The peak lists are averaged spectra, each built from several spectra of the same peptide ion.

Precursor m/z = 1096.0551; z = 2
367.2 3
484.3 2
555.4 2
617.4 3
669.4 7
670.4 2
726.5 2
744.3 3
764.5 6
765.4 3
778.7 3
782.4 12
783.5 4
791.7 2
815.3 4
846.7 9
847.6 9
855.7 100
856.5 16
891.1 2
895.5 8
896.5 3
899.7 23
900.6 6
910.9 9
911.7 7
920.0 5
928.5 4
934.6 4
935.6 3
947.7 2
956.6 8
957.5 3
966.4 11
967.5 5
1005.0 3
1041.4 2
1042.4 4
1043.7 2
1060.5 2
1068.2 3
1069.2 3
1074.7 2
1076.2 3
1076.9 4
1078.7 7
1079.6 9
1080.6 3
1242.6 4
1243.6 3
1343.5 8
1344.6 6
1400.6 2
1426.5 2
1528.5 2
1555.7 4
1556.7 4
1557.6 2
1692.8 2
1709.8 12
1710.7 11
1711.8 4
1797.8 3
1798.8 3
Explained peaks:
484.3 y4
555.4 y5 +A
669.4 y6 +N
782.4 y7 +L
895.5 y8 +L
966.4 y9 +A
1079.6 y10 +L
1242.6 y11 +Y
1343.5 y12 +T
1555.7 y14 +PD
1709.8 y16 +PG
855.7 y16++
920.0 y17++ +E
1005.0 y19++ +GI
764.5 y7-H2O
1692.8 y16-NH3
846.7 y16-H2O++
910.9 y17-H2O++
670.4 y6 isotope
783.5 y7 isotope
896.5 y8 isotope
967.5 y9 isotope
1080.6 y10 isotope
1243.6 y11 isotope
1344.6 y12 isotope
1556.7 y14 isotope
1710.7 y16 isotope
Call: Q[-17.0265]AGIEPGPDTYLALLNAHAEK
ID confidence: high
Other contenders: none
Modifications: cyclisation to pyroglutamate on Q1
Formula: C98H151N25O32
Theoretical neutral mass: 2190.0957 Da
Bonds covered: 13 of 20
From protein: Leucine-rich PPR motif-containing protein, mitochondrial (Lrpprc, Q5SGE0)
Location: 259-279
Protein's organism: Rattus norvegicus
Order not fixed by the main ion series: Q1-A2, G3-I4, P6-G7, P8-D9, H18-K21

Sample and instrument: Sample organism: Rattus norvegicus. Fragment ions were generated by CID. Low-resolution MS/MS; allow 0.5 m/z on fragment masses.